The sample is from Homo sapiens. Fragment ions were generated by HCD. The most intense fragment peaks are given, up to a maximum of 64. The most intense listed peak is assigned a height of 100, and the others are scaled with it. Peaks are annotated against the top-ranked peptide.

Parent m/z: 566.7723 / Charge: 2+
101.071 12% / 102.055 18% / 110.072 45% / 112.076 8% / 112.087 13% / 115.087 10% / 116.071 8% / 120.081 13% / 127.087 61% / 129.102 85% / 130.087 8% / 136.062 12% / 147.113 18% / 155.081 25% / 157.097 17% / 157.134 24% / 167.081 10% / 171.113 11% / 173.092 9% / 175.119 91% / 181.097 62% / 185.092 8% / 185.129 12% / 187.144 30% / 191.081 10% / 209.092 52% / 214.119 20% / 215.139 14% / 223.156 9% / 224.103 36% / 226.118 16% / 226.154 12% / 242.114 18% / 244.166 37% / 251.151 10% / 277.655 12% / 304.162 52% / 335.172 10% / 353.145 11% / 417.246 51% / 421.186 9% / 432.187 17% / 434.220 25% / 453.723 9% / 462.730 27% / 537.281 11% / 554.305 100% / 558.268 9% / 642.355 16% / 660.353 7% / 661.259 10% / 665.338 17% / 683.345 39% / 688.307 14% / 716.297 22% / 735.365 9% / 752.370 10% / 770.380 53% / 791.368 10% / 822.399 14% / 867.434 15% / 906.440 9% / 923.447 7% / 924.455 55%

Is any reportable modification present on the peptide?
Yes, the peptide has cyclisation to pyroglutamate on the N-terminus.

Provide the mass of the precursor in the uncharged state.
Neutral mass = 2 × (m/z − 1.00728) = 1131.530 Da.

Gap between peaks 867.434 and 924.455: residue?
Between the peaks lies a gap of 57.021, matching glycine (G), for which the residue mass is 57.021.

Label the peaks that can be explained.
ion	m/z
y4	554.305
y1	175.119
a2	181.097
internal PG-CO	127.087
y8	924.455
y6	770.380
b2	209.092
y2	304.162
y3	417.246
imm H	110.072
y5	683.345
internal GPS-H2O	224.103
y8^2	462.730
internal PG	155.081
y7^2	434.220
b7	716.297
internal GPS	242.114
imm E	102.055
internal PS-CO	157.097
y5-H2O	665.338
b5-H2O	432.187
y7	867.434
a7	688.307
imm R-NH3	112.087
imm Q	101.071
y4-NH3	537.281
y6-H2O	752.370
internal HI	251.151
b2-H2O	191.081
internal PS-H2O	167.081
y8-H2O	906.440
internal HI-CO	223.156
y8-H2O^2	453.723
internal PS	185.092

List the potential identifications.
[Gln->pyro-Glu]-QPGPSEHIER
ID confidence: 99%

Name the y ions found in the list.
y1, y2, y3, y4, y5, y6, y7 and y8.

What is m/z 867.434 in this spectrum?
The ion y7 accounts for m/z 867.434: the last 7 residues (PSEHIER), charge 1+.